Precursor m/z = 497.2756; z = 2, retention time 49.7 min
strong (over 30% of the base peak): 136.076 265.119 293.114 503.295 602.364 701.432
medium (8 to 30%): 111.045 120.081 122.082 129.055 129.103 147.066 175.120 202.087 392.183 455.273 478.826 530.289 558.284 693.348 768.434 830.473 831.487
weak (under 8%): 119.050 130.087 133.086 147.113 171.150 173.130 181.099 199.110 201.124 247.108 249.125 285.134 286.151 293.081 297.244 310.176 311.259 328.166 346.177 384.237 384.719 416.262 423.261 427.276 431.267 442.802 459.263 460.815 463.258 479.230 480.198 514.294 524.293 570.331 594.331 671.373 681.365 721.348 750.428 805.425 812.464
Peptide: YEVVSLQR 99%
Calculated mass: 992.5291 Da
Precursor error: +7.6 ppm
Matched intensity: 60%
Bond coverage: 6 of 7
Source protein: Rab GTPase-activating protein 1-like (RABGAP1L, Q5R372)
Residues: 455-462
Organism: Homo sapiens
Precursor neutral mass: 992.537 Da
Explained peaks: imm. Y = 136.076, y6 = 701.432, b2 = 293.114, y5 = 602.364, a2 = 265.119, y4 = 503.295, y7 = 830.473, y1 = 175.120, b3 = 392.183, y3 = 416.262, internal-SL = 201.124, internal-SL-CO = 173.130, y7-H2O = 812.464, y2-NH3 = 286.151

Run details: In terms of species, the sample is from Homo sapiens. Precursor fragmentation: HCD.